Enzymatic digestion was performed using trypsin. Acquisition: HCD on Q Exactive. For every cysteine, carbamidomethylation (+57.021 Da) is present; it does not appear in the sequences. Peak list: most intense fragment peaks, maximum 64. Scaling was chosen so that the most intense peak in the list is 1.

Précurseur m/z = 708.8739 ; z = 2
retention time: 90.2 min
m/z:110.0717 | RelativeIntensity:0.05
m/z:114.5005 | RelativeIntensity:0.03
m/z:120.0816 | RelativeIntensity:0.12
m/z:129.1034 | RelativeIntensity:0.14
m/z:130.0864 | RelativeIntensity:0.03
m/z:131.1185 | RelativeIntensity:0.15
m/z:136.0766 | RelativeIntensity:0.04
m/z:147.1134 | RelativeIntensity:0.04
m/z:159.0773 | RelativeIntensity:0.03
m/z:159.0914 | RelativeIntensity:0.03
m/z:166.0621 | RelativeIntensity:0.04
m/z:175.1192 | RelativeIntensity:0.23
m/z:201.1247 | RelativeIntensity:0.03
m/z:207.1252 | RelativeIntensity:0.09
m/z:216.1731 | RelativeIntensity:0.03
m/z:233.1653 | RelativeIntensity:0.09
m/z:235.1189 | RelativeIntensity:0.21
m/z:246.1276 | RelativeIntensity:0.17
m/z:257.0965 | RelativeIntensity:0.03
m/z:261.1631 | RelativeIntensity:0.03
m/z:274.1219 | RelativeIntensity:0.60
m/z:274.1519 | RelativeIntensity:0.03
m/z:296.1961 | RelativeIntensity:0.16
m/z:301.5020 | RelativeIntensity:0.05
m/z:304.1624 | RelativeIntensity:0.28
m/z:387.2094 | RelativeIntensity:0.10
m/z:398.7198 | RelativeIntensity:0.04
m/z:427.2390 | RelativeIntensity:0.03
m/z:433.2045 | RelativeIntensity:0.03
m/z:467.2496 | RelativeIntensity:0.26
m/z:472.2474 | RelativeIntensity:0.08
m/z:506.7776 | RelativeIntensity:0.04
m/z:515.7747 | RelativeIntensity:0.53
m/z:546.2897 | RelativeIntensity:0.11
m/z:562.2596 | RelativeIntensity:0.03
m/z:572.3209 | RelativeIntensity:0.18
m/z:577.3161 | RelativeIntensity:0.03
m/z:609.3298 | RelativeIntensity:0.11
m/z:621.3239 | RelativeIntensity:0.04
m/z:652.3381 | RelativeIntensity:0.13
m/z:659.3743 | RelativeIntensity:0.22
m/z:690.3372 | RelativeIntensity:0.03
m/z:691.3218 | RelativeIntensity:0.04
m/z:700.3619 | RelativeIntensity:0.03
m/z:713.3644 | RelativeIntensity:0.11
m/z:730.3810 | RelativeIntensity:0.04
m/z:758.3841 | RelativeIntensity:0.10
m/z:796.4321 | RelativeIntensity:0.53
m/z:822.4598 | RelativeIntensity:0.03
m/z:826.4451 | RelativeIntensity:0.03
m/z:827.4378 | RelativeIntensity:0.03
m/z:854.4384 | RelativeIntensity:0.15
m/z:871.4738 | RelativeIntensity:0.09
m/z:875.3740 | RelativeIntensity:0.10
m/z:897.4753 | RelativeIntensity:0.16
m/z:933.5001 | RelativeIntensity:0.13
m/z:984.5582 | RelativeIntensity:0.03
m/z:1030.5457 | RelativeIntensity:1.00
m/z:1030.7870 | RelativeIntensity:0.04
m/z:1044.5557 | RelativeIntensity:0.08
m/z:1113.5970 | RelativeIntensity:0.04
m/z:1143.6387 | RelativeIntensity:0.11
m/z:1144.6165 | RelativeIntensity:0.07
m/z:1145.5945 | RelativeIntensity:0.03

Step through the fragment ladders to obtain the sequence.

Converting the precursor at m/z 708.8739 (2+) to neutral mass gives 1415.733 Da.

y-ion series, C-terminus onward, starting at 19.018 (water plus a proton):
y1 175.1192: +156.1014 = R
y2 304.1624: +129.0432 = E
y3 433.2045: +129.0421 = E
y4 546.2897: +113.0852 = L/I
y5 659.3743: +113.0846 = L/I
y6 796.4321: +137.0578 = H
y7 933.5001: +137.0680 = H
y8 1030.5457: +97.0456 = P
y9 1143.6387: +113.0930 = L/I
The last y ion falls 273.10 short of MH+, which corresponds to a gap (could be C(+57.02) + L/I, or S + W, in either order)

From a start of one proton (1.007), the b ions read from the N-terminal end:
b2 274.1219: +273.1146 = a gap (could be C(+57.02) + L/I, or S + W, in either order)
b3 387.2094: +113.0875 = L/I
b5 621.3239: +234.1145 = a gap (could be A + Y, or F + S, or H + P, in either order)
b6 758.3841: +137.0602 = H
b7 871.4738: +113.0897 = L/I
b8 984.5582: +113.0844 = L/I
b9 1113.5970: +129.0388 = E
(MH+ - H2O) less the final b ion: 285.13 = a gap (could be E + R, or V + W, in either order)

What the steps support is {273.1146}LPHHLLEER; they leave the rest open. I and L are not distinguished.

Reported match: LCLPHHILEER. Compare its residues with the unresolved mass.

273.1146: LC[+57.0215], 273.115 by calculation
Peptide mass: 1415.734 Da (calculated).

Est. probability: 99%
Peak assignments: 1030.5457 [y8], 274.1219 [b2], 796.4321 [y6], 515.7747 [y8^2+], 304.1624 [y2], 467.2496 [y7^2+], 175.1192 [y1], 659.3743 [y5], 235.1189 [internal-PH], 572.3209 [y9^2+], 246.1276 [a2], 652.3381 [y10^2+], 933.5001 [y7], 546.2897 [y4], 1143.6387 [y9], 758.3841 [b6], 387.2094 [b3], 871.4738 [b7], 207.1252 [internal-PH-28], 110.0717 [imm. H], 1113.5970 [b9], 506.7776 [y8-18^2+], 398.7198 [y6^2+], 730.3810 [a6], 621.3239 [b5], 984.5582 [b8], 700.3619 [precursor-17^2+], 433.2045 [y3]